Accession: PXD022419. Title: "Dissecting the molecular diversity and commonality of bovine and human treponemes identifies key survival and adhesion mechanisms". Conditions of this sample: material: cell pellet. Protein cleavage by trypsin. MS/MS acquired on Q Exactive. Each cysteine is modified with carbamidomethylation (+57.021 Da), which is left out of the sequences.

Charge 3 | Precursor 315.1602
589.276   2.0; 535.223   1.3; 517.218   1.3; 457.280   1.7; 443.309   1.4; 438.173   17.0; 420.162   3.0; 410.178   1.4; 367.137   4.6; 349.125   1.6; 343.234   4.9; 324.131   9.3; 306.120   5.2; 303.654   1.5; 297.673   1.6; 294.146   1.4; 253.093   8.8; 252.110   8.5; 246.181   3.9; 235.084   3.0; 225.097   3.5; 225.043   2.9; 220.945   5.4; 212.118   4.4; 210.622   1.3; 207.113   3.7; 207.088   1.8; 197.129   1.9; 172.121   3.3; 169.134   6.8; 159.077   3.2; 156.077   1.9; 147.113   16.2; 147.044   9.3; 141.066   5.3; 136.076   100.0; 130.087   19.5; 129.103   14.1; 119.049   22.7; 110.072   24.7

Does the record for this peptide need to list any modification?
Modifications to report: none.

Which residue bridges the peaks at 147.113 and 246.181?
That is a gap of 99.068, so it matches valine (V) (residue mass 99.068).

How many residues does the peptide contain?
8 amino acid residues.

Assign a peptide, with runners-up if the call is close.
#1 YADHNPVK (99%)

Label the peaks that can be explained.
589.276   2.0 ?; 535.223   1.3 ?; 517.218   1.3 ?; 457.280   1.7 y4; 443.309   1.4 ?; 438.173   17.0 internal ADHN; 420.162   3.0 ?; 410.178   1.4 ?; 367.137   4.6 internal DHN; 349.125   1.6 ?; 343.234   4.9 y3; 324.131   9.3 internal ADH; 306.120   5.2 ?; 303.654   1.5 ?; 297.673   1.6 y5 2+; 294.146   1.4 ?; 253.093   8.8 internal DH; 252.110   8.5 internal HN; 246.181   3.9 y2; 235.084   3.0 ?; 225.097   3.5 internal DH-CO; 225.043   2.9 ?; 220.945   5.4 ?; 212.118   4.4 ?; 210.622   1.3 ?; 207.113   3.7 a2; 207.088   1.8 ?; 197.129   1.9 internal PV; 172.121   3.3 y3 2+; 169.134   6.8 internal PV-CO; 159.077   3.2 ?; 156.077   1.9 ?; 147.113   16.2 y1; 147.044   9.3 ?; 141.066   5.3 ?; 136.076   100.0 Imm-Y; 130.087   19.5 y1-NH3; 129.103   14.1 y1-H2O; 119.049   22.7 ?; 110.072   24.7 Imm-H

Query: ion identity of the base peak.
The peak at m/z 136.076 is assigned to Imm-Y, which represents the immonium ion of tyrosine.

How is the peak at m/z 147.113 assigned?
You are looking at y1 at m/z 147.113, which corresponds to the last residue (K), charge 1+.

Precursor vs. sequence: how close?
m/z (calc) = 315.1593; error = +3.0 ppm.